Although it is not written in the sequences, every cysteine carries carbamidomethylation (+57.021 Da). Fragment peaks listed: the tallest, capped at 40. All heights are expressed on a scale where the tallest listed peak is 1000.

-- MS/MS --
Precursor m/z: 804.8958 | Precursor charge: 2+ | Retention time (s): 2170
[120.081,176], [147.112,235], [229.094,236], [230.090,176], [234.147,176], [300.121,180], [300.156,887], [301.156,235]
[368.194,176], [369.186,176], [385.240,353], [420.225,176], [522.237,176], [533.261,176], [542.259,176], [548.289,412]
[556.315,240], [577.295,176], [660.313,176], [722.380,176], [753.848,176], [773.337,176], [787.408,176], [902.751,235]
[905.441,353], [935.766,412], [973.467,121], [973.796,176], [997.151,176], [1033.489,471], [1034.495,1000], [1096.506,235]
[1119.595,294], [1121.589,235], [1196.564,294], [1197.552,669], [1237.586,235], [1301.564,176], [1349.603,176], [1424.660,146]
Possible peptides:
  LADLYEVEQQWSK [99%]
Mods: none
Formula: C73H109N17O24
Calculated mass: 1607.7831 Da
Error: -3.8 ppm
Matched intensity: 26%
Cleavages seen: 8 of 12
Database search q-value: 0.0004
Source protein: COP9 signalosome complex subunit 4 (CEY00_Acc04649, A0A2R6RMU9)
Position in protein: 102-114
Organism: Actinidia chinensis
Neutral mass: 1607.777 Da
Peak annotations:
147.112 → y1
234.147 → y2
420.225 → y3
548.289 → y4
1033.489 → y8
1196.564 → y9
1424.660 → y11
300.156 → b3

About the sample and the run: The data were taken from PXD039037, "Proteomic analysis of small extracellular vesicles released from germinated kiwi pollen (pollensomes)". The sample was prepared from Actinidia chinensis. Extracellular vesicles (pollensomes) were isolated from the medium of kiwi pollen germinated in vitro and profiled by proteomics. The aim was to characterise the vesicle proteome and its markers such as ALIX homolog. Sample details: material: extracellular vesicles from pollen; treatment: germinated pollen; medium: germination medium (10% sucrose, boric acid, calcium nitrate). Protein cleavage by trypsin. Mass spectrometer: TripleTOF 6600.